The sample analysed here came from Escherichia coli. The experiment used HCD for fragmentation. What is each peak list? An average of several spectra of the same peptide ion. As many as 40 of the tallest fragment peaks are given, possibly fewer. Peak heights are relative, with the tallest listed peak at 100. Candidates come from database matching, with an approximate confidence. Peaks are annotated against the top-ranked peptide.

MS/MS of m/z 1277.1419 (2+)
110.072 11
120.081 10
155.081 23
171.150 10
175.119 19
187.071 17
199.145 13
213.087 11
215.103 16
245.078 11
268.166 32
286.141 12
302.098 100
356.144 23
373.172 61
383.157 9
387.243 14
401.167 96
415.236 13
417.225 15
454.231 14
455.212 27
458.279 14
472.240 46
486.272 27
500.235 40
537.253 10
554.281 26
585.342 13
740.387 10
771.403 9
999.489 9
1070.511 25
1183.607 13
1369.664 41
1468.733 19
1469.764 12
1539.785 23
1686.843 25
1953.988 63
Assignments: 175.12 [y1], 417.23 [y4], 554.28 [y5], 740.39 [y7], 999.49 [y9], 1070.51 [y10], 1183.61 [y11], 1369.66 [y13], 1468.73 [y14], 1539.79 [y15], 187.07 [b2], 302.10 [b3], 401.17 [b4], 500.24 [b5], 537.25 [y5-NH3], 383.16 [b4-H2O], 373.17 [a4], 472.24 [a5], 155.08 [internal PG], 171.15 [internal VV-CO], 199.15 [internal VV], 215.10 [internal DV], 245.08 [internal ED], 268.17 [internal PGL], 286.14 [internal VGE], 110.07 [immonium H], 120.08 [immonium F]
Leading candidate: GEDVVVPGLF[Deamidated]AVGEIAC[Carbamidomethyl]VSVHGANR (99%)
Chemical formula: C111H177N31O36S
Matched intensity: 73%
Bond coverage: 14 of 24
From protein: Succinate dehydrogenase flavoprotein subunit (sdhA, P0AC41)
Location: 375-399
Organism: Escherichia coli
Order not shown by the fragments: G1-E2, V6-F10, G13-E14, C17-V18, S19-V20, G22-N24